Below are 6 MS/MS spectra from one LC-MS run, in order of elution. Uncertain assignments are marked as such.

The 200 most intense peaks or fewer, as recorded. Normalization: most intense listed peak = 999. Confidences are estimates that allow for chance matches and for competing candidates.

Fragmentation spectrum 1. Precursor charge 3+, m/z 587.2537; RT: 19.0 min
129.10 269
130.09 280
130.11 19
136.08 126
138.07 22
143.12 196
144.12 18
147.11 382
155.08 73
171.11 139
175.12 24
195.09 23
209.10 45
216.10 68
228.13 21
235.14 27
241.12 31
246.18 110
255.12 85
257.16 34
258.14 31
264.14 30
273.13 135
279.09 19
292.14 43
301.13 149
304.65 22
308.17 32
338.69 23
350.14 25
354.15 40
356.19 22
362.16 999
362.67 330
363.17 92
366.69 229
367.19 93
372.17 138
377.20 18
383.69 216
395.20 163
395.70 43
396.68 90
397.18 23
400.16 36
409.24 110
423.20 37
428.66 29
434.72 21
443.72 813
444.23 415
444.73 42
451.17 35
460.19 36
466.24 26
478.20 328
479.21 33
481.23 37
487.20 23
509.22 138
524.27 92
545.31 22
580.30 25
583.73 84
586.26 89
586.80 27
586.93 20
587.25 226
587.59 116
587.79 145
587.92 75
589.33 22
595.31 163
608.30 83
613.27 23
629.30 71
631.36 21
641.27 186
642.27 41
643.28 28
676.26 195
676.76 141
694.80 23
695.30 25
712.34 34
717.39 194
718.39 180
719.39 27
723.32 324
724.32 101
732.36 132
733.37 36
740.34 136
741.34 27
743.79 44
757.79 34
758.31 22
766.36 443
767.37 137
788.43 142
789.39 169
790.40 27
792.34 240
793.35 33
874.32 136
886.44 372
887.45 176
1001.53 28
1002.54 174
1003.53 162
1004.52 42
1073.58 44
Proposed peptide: unassigned
Measured neutral mass: 1758.739 Da

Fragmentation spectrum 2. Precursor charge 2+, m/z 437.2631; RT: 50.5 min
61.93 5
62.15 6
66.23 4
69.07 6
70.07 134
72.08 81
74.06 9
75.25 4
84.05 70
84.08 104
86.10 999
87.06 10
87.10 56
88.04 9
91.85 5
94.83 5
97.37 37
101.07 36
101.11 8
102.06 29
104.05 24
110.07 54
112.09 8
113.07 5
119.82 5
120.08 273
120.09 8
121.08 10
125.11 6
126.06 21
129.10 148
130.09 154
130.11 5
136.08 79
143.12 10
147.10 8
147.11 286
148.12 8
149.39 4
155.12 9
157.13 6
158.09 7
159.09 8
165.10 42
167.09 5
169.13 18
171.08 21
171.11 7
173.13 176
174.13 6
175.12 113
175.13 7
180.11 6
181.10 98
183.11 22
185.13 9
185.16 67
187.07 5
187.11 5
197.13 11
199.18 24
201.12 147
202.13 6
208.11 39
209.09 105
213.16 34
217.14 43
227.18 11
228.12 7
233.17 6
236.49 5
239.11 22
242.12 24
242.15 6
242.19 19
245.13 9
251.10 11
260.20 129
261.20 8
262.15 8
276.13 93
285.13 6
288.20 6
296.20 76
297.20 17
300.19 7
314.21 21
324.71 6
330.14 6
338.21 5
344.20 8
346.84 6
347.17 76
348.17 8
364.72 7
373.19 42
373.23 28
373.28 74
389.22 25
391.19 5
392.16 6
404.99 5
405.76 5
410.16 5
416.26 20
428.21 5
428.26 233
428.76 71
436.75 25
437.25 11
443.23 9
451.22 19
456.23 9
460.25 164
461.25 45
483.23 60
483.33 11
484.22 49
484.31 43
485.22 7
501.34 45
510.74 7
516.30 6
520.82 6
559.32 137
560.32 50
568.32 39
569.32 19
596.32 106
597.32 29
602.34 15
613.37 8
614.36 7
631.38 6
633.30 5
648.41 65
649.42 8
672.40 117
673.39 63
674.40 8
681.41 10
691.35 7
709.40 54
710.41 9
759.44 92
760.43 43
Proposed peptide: QPFQILK
Estimated confidence: probable
Alternative assignments: none
Molecular formula: C42H68N10O10; Calculated mass: 872.5120 Da; Measured neutral mass: 872.512 Da; Residues the ladder does not order: none
Peak annotations: 70.07 immonium P, 84.05 immonium Q-NH3, 84.08 immonium K-NH3, 86.10 immonium L/I, 87.10 immonium L/I+i, 101.07 a1, 101.11 immonium K, 120.08 immonium F, 121.08 immonium F+i, 129.10 y1-H2O, 130.09 y1-NH3, 130.11 y1-H2O+i, 147.11 y1, 148.12 y1+i, 199.18 internal IL-CO, 208.11 b2-H2O, 209.09 b2-NH3, 227.18 internal IL, 242.15 internal QI, 242.19 y2-H2O, 260.20 y2, 261.20 y2+i, 276.13 internal FQ, 324.71 y5^2, 364.72 y6-NH3^2, 373.19 b3, 373.23 y6^2, 373.28 y3, 389.22 internal FQI, 428.26 p-H2O^2, 428.76 p-H2O^2+i, 483.23 b4-H2O, 483.33 y4-H2O, 484.22 b4-NH3, 484.31 y4-NH3, 485.22 b4-NH3+i, 501.34 y4, 596.32 b5-H2O, 597.32 b5-H2O+i, 631.38 y5-NH3, 648.41 y5, 649.42 y5+i, 709.40 b6-H2O, 710.41 b6-H2O+i

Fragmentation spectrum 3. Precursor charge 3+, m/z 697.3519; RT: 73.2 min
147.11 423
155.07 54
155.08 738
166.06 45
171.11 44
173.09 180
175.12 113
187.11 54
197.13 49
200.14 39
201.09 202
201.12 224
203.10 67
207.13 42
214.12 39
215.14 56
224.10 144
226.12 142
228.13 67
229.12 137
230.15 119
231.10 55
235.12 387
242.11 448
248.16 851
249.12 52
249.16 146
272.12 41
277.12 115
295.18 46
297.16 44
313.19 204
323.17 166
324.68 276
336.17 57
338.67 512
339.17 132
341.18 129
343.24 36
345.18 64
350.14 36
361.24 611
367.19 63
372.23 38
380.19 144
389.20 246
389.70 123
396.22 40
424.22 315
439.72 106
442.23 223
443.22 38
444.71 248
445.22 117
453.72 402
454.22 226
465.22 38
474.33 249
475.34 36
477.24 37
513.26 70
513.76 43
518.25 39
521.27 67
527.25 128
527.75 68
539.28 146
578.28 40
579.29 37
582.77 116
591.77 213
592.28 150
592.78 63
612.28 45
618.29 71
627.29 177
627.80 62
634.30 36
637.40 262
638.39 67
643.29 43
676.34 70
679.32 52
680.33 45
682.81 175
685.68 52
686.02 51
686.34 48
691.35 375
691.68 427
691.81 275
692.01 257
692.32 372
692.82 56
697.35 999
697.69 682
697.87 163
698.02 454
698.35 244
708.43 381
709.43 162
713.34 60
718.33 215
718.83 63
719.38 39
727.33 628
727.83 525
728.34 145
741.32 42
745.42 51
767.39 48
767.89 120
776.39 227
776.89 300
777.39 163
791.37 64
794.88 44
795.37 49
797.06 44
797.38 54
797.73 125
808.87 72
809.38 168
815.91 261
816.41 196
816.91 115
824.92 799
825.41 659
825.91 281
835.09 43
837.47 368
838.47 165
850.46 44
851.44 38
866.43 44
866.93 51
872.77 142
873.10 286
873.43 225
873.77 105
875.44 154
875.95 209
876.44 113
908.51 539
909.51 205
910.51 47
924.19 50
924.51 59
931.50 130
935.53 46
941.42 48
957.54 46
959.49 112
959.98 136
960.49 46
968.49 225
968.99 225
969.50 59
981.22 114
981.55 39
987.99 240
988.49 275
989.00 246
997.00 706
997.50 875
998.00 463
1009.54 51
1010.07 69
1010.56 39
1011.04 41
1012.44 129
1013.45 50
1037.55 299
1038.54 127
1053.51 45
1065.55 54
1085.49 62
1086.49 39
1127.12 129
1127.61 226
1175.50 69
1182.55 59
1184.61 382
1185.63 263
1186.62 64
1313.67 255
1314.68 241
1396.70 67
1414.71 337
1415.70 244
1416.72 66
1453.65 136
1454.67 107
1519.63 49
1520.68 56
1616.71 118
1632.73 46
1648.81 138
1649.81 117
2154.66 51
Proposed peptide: no confident match
Measured neutral mass: 2089.034 Da

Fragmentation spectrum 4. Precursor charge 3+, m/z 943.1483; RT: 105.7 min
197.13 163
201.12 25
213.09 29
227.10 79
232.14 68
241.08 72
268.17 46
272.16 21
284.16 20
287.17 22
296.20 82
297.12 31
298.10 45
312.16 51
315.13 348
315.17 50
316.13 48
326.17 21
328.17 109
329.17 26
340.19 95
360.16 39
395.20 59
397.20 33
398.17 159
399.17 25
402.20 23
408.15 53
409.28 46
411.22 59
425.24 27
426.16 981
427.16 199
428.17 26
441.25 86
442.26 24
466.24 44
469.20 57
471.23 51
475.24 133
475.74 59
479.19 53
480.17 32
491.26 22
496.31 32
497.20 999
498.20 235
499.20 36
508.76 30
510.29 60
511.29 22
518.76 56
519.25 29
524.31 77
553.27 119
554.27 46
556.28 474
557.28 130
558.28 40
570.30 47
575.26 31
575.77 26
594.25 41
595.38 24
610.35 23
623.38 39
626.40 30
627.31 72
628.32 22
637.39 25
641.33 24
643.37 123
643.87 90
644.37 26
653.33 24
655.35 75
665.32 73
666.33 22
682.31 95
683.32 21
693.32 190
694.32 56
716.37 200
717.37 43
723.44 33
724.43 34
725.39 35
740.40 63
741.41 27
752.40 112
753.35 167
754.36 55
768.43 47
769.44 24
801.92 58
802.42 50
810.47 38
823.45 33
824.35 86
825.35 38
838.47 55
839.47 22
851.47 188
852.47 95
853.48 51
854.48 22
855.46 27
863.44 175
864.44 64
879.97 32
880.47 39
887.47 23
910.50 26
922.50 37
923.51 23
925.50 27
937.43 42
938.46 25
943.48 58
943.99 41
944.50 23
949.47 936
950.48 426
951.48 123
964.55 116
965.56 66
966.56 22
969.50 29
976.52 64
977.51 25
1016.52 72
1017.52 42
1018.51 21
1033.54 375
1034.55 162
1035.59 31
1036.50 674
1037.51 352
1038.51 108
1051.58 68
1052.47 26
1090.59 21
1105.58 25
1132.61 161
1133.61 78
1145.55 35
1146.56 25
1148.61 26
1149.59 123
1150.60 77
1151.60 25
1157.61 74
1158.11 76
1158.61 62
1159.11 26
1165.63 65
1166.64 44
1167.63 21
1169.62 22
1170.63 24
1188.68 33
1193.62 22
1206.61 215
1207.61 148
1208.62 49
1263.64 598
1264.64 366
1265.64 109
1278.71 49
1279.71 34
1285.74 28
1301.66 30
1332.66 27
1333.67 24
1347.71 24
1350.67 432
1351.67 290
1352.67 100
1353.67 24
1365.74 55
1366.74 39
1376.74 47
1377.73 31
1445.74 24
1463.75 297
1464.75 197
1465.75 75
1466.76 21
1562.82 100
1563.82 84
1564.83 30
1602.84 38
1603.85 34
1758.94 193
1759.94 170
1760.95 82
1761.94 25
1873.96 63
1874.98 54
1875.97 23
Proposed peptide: no reliable match
Measured neutral mass: 2826.423 Da
A peptide near this m/z would explain some peaks: IGLPEIMVGIFPGAGGTTR, charge 2, m/z 943.51; its peaks: 491.26 y5, 510.29 b5, 623.38 b6, 716.37 y8, 863.44 y9, 910.50 b9, 976.52 y10, 1033.54 y11, 1132.61 y12, 1376.74 y14, 1602.84 y16

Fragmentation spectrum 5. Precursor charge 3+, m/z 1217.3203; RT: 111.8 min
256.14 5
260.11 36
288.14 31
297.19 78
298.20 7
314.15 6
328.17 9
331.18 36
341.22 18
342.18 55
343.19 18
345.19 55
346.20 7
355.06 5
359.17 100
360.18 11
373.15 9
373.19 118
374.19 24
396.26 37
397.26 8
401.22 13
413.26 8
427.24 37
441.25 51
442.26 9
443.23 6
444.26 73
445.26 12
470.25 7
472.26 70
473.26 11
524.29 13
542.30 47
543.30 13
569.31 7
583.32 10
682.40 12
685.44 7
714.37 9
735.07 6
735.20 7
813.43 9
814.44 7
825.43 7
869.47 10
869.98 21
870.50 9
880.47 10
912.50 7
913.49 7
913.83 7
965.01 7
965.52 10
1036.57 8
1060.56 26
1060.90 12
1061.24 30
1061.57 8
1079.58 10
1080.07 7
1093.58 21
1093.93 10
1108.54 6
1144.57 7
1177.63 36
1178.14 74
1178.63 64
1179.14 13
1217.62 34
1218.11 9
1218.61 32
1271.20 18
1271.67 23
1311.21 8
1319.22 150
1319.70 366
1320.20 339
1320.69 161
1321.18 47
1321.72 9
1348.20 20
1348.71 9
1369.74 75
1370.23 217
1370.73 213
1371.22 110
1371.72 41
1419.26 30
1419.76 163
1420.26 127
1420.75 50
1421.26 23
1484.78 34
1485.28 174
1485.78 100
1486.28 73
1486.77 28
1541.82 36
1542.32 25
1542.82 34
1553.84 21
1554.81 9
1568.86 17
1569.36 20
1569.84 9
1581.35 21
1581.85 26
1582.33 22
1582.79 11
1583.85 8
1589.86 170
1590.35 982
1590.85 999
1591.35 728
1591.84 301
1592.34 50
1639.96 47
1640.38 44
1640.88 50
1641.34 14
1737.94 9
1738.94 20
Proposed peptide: LAGMVPIMVTPWPVSAAPMRPLATYQGELLNAVR
Estimated confidence: uncertain
Alternative assignments: none
Measured neutral mass: 3648.939 Da
Peak annotations: 345.19 a4, 346.20 a4+i, 373.19 b4, 374.19 b4+i, 444.26 a5, 445.26 a5+i, 472.26 b5, 473.26 b5+i, 569.31 b6, 682.40 b7, 685.44 y6, 813.43 b8, 814.44 b8+i, 912.50 b9, 913.49 b9+i, 965.01 y17^2, 965.52 y17^2+i, 1079.58 y20^2, 1093.58 b21-NH3^2, 1177.63 y22^2, 1178.14 y22^2+i, 1319.22 y24^2, 1369.74 y25^2, 1370.23 y25^2+i, 1370.73 y25^2+2i, 1371.22 y25^2+3i, 1419.26 y26^2, 1484.78 y27^2, 1581.35 y29-NH3^2, 1581.85 y29-NH3^2+i, 1589.86 y29^2

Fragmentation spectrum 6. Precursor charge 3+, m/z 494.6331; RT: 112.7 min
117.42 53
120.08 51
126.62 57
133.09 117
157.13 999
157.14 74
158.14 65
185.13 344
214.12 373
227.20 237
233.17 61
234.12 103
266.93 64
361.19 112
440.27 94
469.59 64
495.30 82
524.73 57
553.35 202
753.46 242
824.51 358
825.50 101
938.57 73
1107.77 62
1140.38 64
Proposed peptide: AIVNFLASLLGHVK
Estimated confidence: probable
Alternative assignments: none
Molecular formula: C70H116N18O17; Calculated mass: 1480.8766 Da; Source protein: TRAP C4-dicarboxylate transport system permease DctM subunit (Pden_4816, A1BBI3); Protein positions: 281-294; Measured neutral mass: 1480.877 Da; Residues the ladder does not order: A1-I2, V3-L6, S8-L9, G11-K14
Peak annotations: 120.08 immonium F, 157.13 a2, 158.14 a2+i, 185.13 b2, 214.12 internal VN, 361.19 internal VNF, 440.27 y4, 553.35 y5, 753.46 y7, 824.51 y8

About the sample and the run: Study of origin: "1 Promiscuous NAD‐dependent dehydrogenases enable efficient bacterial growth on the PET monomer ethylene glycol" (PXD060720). The analysed material came from Paracoccus denitrificans SD1. The study asks which enzymes let Paracoccus denitrificans grow on the PET monomer ethylene glycol. Label-free whole-cell proteomics compared cells grown on ethylene glycol with cells grown on glyoxylate, and also profiled laboratory-evolved strains grown on ethylene glycol. Cell pellets lysed in detergent with heat and sonication, reduced (TCEP), alkylated (iodoacetamide), SP3 cleanup and tryptic digest, C18 desalting; nanoLC C18 reversed-phase, Orbitrap, data-independent acquisition. The sample: material: cells. Proteins were proteolysed with trypsin. Fragmentation by HCD; spectra measured on Orbitrap Exploris 480.